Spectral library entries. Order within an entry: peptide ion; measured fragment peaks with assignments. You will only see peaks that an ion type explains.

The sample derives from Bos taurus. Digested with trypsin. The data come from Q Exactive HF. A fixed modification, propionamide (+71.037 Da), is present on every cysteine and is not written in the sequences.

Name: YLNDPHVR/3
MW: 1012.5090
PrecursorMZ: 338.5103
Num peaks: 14
72.081 12 imm(V)
86.097 100 imm(L/I)
87.056 5 imm(N)
110.071 15 imm(H)
136.076 40 imm(Y)
175.119 19 y_1
206.126 5 y_3++
249.159 16 a_2
254.653 29 y_4++
274.187 6 y_2
369.191 9 y_6++
391.193 5 b_3
411.247 7 y_3
508.296 15 y_4
Estimated confidence: very strong, 99%